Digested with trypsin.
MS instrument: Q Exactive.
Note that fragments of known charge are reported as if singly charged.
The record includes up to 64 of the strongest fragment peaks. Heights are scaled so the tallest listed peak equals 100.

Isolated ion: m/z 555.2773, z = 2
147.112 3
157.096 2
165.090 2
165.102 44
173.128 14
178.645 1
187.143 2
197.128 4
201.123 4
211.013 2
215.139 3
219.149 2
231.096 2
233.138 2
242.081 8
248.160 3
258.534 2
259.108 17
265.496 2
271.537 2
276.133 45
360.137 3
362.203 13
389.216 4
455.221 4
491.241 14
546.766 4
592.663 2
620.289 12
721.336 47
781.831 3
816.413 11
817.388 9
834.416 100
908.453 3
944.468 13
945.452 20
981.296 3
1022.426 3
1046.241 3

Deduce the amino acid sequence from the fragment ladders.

Precursor m/z = 555.2773, charge = 2+, neutral mass = 1108.540 Da.

y series read C-terminus first; origin at water plus a proton (19.018):
y1 147.112: +128.094 = K
y2 248.160: +101.048 = T
y3 362.203: +114.043 = N
y4 491.241: +129.038 = E
y5 620.289: +129.048 = E
y6 721.336: +101.047 = T
y7 834.416: +113.080 = L/I
Last y ion to MH+: 275.13 = perhaps F + Q, or K + M(+15.99) (order unknown)

Start at 1.007 (a proton) and follow the b series from the N-terminus:
b2 276.133: +275.126 = perhaps F + Q, or K + M(+15.99) (order unknown)
b3 389.216: +113.083 = L/I

Reading, N- to C-terminus: [275.126 Da]LTEENTK (unresolved stretches are given as masses). Leu and Ile weigh the same, so both are written L.

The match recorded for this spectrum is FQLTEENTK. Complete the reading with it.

FQ accounts for the 275.126 gap (calc. 275.127).
Peptide mass: 1108.540 Da (calculated).

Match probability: 99%
Fragment assignments:
y7: 834.416
y6: 721.336
b2: 276.133
y8-NH3: 945.452
b2-NH3: 259.108
y4: 491.241
y8-H2O: 944.468
y3: 362.203
y5: 620.289
y7-H2O: 816.413
y7-NH3: 817.388
b3: 389.216
parent-NH3^2: 546.766
int LT-H2O: 197.128
int LT: 215.139
y2: 248.160
int TEE: 360.137
y1: 147.112
int LT-CO: 187.143
int TE: 231.096